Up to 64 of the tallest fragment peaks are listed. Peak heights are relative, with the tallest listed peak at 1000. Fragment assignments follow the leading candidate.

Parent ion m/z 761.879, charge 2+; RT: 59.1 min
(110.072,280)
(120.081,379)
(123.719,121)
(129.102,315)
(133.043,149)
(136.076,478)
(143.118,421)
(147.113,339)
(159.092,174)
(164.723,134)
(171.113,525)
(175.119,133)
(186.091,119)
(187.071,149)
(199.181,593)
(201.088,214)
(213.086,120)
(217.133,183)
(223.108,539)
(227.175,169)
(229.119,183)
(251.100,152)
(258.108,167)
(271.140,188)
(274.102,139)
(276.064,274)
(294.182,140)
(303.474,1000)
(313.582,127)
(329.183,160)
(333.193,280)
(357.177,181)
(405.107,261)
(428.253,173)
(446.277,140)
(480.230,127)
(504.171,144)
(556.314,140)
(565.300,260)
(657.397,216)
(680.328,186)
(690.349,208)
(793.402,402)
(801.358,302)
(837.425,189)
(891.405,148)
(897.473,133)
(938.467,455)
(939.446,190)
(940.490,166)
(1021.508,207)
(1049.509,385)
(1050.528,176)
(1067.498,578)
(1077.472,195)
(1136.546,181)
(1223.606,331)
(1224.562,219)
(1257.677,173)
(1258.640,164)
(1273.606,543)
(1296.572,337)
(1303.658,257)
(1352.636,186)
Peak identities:
| m/z | ion |
|---|---|
| 147.113 | y1 +K |
| 333.193 | y2 +W |
| 446.277 | y3 +I |
| 690.349 | y5 +ED |
| 837.425 | y6 +F |
| 938.467 | y7 +T |
| 1067.498 | y8 +E |
| 1223.606 | y10 +GV |
| 1352.636 | y11 +E |
| 171.113 | b2 +VA |
| 357.177 | b4 +EG |
| 1077.472 | b10 |
| 129.102 | y1-H2O |
| 1049.509 | y8-H2O |
| 143.118 | a2 |
| 329.183 | a4 |
| 258.108 | internal AEG |
| 120.081 | imm. F |
| 159.092 | imm. W |
First choice: VAEGVETFEDIWK (confident)
PTMs: none
Measured neutral mass: 1521.743 Da

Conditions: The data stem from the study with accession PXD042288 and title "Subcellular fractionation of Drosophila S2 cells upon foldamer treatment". Sample: Drosophila melanogaster. Experimental condition: material: cultured cells; medium: Schneider's Drosophila medium; time: 48 h. Enzyme used for proteolysis: trypsin. Data were collected with HCD fragmentation on Q Exactive HF.